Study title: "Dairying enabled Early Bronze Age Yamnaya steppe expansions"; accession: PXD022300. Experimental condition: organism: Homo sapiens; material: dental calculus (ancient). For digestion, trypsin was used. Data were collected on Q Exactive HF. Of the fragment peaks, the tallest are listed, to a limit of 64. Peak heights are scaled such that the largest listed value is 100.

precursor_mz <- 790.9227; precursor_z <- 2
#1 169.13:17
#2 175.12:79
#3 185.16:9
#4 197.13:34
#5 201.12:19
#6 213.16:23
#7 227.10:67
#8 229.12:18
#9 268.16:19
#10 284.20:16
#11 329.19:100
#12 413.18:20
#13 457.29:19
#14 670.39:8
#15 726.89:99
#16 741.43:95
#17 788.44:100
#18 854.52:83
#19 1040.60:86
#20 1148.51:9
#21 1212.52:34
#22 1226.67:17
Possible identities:
#1 GAPEWWIANVKPGR: 0.99
Mods: none
Elemental formula: C74H109N21O18
Theoretical neutral mass: 1579.8259 Da
Precursor mass error: +3.1 ppm
Bonds covered: 9 of 13
What each peak is: y(1) (175.12) | y(3) (329.19) | y(4) (457.29) | y(6) (670.39) | y(7) (741.43) | y(8) (854.52) | y(9) (1040.60) | y(10) (1226.67) | y(12) 2+ (726.89) | internal PE (227.10) | internal PEW (413.18)